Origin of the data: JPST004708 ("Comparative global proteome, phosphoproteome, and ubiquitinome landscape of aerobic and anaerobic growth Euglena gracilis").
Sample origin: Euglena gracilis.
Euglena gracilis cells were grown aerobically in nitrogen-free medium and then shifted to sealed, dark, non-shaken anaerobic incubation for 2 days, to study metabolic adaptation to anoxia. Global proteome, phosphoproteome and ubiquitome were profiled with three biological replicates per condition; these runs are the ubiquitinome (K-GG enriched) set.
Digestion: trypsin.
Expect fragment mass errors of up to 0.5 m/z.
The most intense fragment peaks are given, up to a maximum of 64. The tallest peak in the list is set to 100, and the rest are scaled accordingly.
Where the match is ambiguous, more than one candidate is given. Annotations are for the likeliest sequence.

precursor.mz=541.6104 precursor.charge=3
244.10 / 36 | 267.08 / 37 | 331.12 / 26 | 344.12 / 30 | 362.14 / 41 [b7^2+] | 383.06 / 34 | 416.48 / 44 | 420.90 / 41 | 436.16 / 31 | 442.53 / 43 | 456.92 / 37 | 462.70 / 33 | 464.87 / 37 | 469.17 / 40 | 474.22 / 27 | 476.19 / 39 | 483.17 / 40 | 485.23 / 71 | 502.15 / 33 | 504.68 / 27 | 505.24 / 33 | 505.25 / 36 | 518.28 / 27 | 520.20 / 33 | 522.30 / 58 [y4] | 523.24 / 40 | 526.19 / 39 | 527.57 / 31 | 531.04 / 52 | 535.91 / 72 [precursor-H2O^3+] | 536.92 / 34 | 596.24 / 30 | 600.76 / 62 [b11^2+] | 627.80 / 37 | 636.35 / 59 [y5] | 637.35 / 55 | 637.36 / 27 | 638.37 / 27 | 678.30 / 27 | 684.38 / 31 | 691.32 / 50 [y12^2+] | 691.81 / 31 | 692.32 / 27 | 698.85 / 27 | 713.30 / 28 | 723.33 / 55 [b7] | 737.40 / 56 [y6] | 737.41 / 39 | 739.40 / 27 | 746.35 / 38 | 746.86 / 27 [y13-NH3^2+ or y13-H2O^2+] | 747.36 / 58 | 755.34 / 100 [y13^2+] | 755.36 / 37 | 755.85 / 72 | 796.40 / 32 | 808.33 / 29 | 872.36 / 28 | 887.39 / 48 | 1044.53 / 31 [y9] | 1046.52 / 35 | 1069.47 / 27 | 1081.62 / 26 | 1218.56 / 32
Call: IQEHAGSYTNVYIK
Confidence: near certain
Alternative assignments: n/a
PTMs: none
Elemental formula: C73H111N19O23
Calculated mass: 1621.8100 Da
Precursor error: -0.4 ppm
Share of listed intensity explained: 24%
Bond coverage: 8 of 13
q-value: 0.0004
From protein: Polyadenylate-binding protein (PABP1A, A0AA51UB21)
Order not shown by the fragments: E3-A5, G6-S7, Y12-K14